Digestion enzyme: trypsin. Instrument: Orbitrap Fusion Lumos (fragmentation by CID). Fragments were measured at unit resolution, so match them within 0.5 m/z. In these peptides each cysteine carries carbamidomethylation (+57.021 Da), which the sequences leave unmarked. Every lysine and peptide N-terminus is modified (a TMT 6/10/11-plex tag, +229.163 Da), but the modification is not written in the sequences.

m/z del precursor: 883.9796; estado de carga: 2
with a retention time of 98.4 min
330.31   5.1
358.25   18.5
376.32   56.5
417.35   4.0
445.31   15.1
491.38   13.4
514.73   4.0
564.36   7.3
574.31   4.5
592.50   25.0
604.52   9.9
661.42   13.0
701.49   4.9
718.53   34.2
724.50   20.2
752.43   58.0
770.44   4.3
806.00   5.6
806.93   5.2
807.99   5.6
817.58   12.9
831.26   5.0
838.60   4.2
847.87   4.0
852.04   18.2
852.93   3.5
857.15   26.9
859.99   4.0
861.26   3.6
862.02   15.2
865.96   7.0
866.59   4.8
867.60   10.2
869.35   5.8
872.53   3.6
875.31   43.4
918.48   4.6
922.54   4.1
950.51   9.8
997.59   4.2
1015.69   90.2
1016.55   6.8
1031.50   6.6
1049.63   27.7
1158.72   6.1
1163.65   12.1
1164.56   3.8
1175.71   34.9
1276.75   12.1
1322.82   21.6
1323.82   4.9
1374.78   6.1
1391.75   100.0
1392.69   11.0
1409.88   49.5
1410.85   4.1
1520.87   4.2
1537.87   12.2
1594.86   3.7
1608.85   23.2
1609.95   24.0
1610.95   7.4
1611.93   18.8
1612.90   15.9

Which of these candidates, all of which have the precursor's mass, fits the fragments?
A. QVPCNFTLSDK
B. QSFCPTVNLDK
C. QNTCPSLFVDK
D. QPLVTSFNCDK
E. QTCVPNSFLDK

Option B. b and y ions matched in the spectrum: 6 for A, 20 for B, 6 for C, 6 for D and 12 for E.

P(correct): 99%
Interpreted peaks: {"y1": 376.32, "y2": 491.38, "y3": 604.52, "y4": 718.53, "y5": 817.58, "y6": 918.48, "y7": 1015.69, "y8": 1175.71, "y9": 1322.82, "y10": 1409.88, "b1": 358.25, "b2": 445.31, "b3": 592.50, "b4": 752.43, "b6": 950.51, "b7": 1049.63, "b8": 1163.65, "b9": 1276.75, "b10": 1391.75, "y4-NH3": 701.49, "y7-H2O": 997.59, "y8-NH3": 1158.72, "b3-H2O": 574.31, "b7-H2O": 1031.50, "b10-NH3": 1374.78, "a1": 330.31, "a2": 417.35, "a3": 564.36, "a4": 724.50, "a6": 922.54, "parent-H2O(2+)": 875.31, "y7 isotope": 1016.55, "b8 isotope": 1164.56, "y9 isotope": 1323.82, "b10 isotope": 1392.69, "y10 isotope": 1410.85}